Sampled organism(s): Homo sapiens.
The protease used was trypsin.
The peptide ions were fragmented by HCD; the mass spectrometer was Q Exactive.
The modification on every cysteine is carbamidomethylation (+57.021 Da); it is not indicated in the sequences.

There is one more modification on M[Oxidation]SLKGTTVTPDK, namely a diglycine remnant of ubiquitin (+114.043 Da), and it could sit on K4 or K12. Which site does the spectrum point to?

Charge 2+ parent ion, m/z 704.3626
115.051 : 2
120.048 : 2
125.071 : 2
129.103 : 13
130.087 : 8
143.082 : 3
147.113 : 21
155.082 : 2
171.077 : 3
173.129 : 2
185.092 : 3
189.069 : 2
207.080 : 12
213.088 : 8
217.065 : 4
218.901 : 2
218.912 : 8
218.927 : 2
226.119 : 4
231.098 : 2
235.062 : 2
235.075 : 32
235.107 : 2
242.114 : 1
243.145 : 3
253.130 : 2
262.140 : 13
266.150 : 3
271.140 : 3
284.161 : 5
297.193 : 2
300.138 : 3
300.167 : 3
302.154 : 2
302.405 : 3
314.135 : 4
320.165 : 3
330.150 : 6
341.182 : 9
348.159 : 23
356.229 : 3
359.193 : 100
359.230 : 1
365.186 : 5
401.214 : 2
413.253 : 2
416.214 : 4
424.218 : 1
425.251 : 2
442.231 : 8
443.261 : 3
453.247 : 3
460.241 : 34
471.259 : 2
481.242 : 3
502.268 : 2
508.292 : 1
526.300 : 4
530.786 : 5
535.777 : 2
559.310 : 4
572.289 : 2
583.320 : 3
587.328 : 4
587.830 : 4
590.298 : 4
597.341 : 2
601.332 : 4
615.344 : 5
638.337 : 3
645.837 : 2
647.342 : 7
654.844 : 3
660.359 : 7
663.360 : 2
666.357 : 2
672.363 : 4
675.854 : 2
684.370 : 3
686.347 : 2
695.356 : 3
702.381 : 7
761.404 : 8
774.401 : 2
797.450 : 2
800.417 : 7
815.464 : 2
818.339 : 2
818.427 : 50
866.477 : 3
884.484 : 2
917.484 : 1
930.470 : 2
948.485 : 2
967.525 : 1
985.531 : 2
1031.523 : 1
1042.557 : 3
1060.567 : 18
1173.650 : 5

Localized to K4: M[Oxidation]SLK[GG]GTTVTPDK. A fit to y(3) at 359.193, y(4) at 460.241 and y(8) at 818.427 is obtained with K4 and not with K12.

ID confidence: 99%
Peak annotations:
147.113: y(1)
262.140: y(2)
359.193: y(3)
460.241: y(4)
559.310: y(5)
660.359: y(6)
761.404: y(7)
818.427: y(8)
1060.567: y(9)
530.786: y(9)++
1173.650: y(10)
587.328: y(10)++
235.075: b(2)
348.159: b(3)
590.298: b(4)
948.485: b(8)
129.103: y(1)-H2O
130.087: y(1)-NH3
341.182: y(3)-H2O
442.231: y(4)-H2O
800.417: y(8)-H2O
1042.557: y(9)-H2O
171.077: b(2)-CH4SO
217.065: b(2)-H2O
284.161: b(3)-CH4SO
330.150: b(3)-H2O
526.300: b(4)-CH4SO
572.289: b(4)-H2O
583.320: b(5)-CH4SO
684.370: b(6)-CH4SO
884.484: b(8)-CH4SO
930.470: b(8)-H2O
985.531: b(9)-CH4SO
1031.523: b(9)-H2O
120.048: a(1)
207.080: a(2)
320.165: a(3)
672.363: prec-CH4SO++
695.356: prec-H2O++
185.092: int PD-CO
213.088: int PD
300.167: int K[GG]G
314.135: int TPD
356.229: int LK[GG]
401.214: int K[GG]GT
413.253: int LK[GG]G
425.251: int SLK[GG]-H2O
443.261: int SLK[GG]
587.830: y(10)++ M+1